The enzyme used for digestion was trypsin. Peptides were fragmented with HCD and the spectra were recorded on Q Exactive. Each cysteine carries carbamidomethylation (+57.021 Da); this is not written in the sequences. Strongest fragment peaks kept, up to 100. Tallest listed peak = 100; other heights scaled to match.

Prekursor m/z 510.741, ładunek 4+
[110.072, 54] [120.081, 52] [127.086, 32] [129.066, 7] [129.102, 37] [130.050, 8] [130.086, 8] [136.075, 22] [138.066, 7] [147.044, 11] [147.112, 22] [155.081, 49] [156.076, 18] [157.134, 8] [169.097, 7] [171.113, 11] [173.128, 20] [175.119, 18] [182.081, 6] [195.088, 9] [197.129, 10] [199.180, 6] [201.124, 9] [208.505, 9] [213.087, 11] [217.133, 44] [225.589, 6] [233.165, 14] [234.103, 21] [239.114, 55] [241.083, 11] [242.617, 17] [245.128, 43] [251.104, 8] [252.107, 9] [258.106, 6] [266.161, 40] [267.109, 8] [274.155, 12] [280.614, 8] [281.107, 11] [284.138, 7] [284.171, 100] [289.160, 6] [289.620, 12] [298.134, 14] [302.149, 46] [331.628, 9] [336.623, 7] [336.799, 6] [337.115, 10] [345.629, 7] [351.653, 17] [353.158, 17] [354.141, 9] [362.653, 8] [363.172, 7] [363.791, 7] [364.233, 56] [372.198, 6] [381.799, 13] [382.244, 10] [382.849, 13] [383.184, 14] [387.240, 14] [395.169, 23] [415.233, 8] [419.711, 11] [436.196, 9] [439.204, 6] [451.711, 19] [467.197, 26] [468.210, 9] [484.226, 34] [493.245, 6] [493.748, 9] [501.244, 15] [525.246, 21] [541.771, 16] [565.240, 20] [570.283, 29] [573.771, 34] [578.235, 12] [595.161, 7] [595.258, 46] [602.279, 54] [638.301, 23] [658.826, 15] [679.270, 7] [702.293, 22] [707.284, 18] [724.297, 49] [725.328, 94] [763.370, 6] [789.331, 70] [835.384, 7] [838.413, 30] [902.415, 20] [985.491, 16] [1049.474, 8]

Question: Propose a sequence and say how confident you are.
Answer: THNNQELGPFISHEM[Oxidation]NR, probability 0.99

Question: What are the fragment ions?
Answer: immonium H at 110.072 | immonium F at 120.081 | y1+ at 175.119 | b4-NH3++ at 225.589 | b4++ at 234.103 | b2+ at 239.114 | y2+ at 289.160 | b5-NH3++ at 289.620 | b5++ at 298.134 | internal-GPF at 302.149 | y5++ at 351.653 | b3+ at 353.158 | b6-NH3++ at 354.141 | b6++ at 362.653 | y6-CH4SO++ at 363.172 | y3-CH4SO+ at 372.198 | y9+++ at 382.849 | y9+++ M+1 at 383.184 | y6++ at 395.169 | internal-LGPF at 415.233 | y7-CH4SO++ at 419.711 | y3+ at 436.196 | a4+ at 439.204 | y7++ at 451.711 | b4+ at 467.197 | y8-CH4SO++ at 493.245 | y4-CH4SO+ at 501.244 | y8++ at 525.246 | y9-CH4SO++ at 541.771 | y4+ at 565.240 | y10-CH4SO++ at 570.283 | y9++ at 573.771 | b5-NH3+ at 578.235 | b5+ at 595.258 | y10++ at 602.279 | y5-CH4SO+ at 638.301 | y11++ at 658.826 | y5+ at 702.293 | b6-NH3+ at 707.284 | b6+ at 724.297 | y6-CH4SO+ at 725.328 | y6+ at 789.331 | y14-H2O++ at 835.384 | y7-CH4SO+ at 838.413 | y7+ at 902.415 | y8+ at 1049.474

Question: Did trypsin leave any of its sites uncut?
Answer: There are none.

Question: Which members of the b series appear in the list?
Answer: b2, b3, b4, b5 and b6.

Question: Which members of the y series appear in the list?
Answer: y1, y2, y3, y4, y5, y6, y7, y8, y9, y10 and y11.